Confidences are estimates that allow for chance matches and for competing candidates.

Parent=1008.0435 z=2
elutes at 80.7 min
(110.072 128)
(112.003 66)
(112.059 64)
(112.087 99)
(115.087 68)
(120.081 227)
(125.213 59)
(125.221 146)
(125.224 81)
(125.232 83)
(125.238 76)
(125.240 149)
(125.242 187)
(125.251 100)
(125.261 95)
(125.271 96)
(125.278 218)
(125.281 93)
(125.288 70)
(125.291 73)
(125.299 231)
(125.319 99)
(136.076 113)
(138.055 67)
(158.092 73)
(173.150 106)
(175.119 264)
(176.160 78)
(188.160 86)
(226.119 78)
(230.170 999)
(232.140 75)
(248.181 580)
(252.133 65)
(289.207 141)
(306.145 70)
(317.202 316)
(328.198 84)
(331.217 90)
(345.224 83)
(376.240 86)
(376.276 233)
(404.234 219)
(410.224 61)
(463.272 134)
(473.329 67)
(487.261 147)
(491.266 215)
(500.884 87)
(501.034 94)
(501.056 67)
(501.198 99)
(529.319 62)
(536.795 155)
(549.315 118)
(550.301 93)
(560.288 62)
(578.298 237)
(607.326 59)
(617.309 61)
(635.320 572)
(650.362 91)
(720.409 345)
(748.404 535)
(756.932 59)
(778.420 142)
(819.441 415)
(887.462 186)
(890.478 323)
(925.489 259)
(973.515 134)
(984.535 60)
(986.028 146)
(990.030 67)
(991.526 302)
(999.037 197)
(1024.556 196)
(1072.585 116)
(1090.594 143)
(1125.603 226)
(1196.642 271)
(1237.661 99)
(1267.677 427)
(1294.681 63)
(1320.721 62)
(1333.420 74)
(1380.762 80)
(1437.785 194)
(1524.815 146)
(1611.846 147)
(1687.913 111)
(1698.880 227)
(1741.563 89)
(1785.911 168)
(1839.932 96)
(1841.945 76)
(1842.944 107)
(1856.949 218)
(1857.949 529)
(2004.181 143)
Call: (+229.16)-SSSSGIAATVFGATGFLGR (firm, 99%)
Theoretical neutral mass: 2014.0686 Da
Share of listed intensity explained: 58%
Bond coverage: 17 of 18
Source protein: NADH dehydrogenase [ubiquinone] 1 alpha subcomplex subunit 9, mitochondrial (ndufa9a, A0A8C5C5B9)
Residues: 55-73
Protein's organism: Gadus morhua
Neutral mass: 2014.072 Da
Peak identities: 175.12 y_1, 232.14 y_2, 345.22 y_3, 549.32 y_5, 650.36 y_6, 778.42 y_8, 925.49 y_9, 1024.56 y_10, 1125.60 y_11, 1196.64 y_12, 1267.68 y_13, 1380.76 y_14, 1437.79 y_15, 1524.82 y_16, 1611.85 y_17, 1698.88 y_18, 317.20 b_1, 404.23 b_2, 491.27 b_3, 578.30 b_4, 635.32 b_5, 748.40 b_6, 819.44 b_7, 890.48 b_8, 991.53 b_9, 1090.59 b_10, 1237.66 b_11, 1294.68 b_12, 158.09 y_1-NH3, 328.20 y_3-NH3, 560.29 b_4-H2O, 617.31 b_5-H2O, 973.52 b_9-H2O, 1072.59 b_10-H2O, 289.21 a_1, 376.24 a_2, 463.27 a_3, 550.30 a_4, 607.33 a_5, 720.41 a_6, 999.04 prec-H2O++, 306.15 int(TGF), 112.09 R-NH3 immonium, 120.08 F immonium, 230.17 intact tag

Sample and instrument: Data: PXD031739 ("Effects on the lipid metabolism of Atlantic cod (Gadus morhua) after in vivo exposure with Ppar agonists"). Taxonomy: Gadus morhua. Sample details: material: liver. The peptides come from proteins digested with trypsin. Acquisition details: instrument Q Exactive, fragmentation HCD.